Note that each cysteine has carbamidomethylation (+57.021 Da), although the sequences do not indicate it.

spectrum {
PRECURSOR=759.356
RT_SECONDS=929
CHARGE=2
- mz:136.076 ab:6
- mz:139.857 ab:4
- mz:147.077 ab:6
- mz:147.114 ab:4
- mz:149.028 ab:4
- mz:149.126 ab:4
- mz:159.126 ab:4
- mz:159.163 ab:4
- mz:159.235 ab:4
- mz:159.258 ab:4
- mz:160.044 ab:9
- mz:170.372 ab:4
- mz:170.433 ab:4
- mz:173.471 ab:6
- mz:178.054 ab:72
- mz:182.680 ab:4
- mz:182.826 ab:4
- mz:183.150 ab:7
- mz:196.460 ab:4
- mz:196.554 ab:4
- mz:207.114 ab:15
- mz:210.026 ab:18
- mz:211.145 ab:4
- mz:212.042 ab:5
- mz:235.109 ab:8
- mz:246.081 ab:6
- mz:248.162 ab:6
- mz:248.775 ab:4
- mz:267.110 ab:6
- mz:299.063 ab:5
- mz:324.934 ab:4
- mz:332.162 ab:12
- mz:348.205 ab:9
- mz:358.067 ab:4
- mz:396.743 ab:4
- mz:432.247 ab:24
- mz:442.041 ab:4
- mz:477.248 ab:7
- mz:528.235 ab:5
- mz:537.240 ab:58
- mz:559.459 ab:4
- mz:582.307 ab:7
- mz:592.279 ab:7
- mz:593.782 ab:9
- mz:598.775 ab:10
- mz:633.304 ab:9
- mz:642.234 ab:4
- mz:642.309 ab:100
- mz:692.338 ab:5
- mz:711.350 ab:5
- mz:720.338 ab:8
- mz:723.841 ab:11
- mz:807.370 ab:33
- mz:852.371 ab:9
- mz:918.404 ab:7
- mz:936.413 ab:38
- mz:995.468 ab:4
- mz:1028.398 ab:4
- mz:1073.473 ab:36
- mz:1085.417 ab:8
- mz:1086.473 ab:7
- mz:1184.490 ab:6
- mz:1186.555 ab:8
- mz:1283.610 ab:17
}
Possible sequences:
1. AYPLHESGACPSTK (confident, 99%)
Chemical formula: C65H100N18O22S | Calculated mass: 1516.6980 Da | Explained intensity: 65% | Backbone bonds with an ion: 11 of 13 | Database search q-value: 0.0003 | Protein's organism: Kuenenia stuttgartiensis | Precursor neutral mass: 1516.697 Da | Termini: one end was not made by the enzyme | Order not fixed by the main ion series: G8-A9, P11-S12
Peak assignments:
mz,ion
147.114,y1
248.162,y2
432.247,y4
592.279,y5
720.338,y7
807.370,y8
936.413,y9
1073.473,y10
537.240,y10++
1186.555,y11
593.782,y11++
1283.610,y12
642.309,y12++
723.841,y13++
235.109,b2
332.162,b3
582.307,b5
711.350,b6
1086.473,b10
918.404,y9-H2O
528.235,y10-H2O++
633.304,y12-H2O++
207.114,a2
183.150,internal PL-CO
211.145,internal PL
267.110,internal HE
348.205,internal PLH
477.248,internal PLHE
136.076,immonium Y

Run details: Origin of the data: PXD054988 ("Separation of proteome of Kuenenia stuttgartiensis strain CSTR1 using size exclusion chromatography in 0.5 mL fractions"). Species of origin: Candidatus Kuenenia stuttgartensis. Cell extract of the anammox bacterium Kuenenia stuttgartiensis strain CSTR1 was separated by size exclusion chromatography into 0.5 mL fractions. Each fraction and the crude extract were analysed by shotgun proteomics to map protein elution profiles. Sample details: run type: fraction series; strain: CSTR1; material: cell extract; extract: size exclusion fraction F17 (0.5 mL); fraction: F17. Enzymatic digestion was performed using trypsin. Instrument and fragmentation method: Orbitrap Fusion, HCD.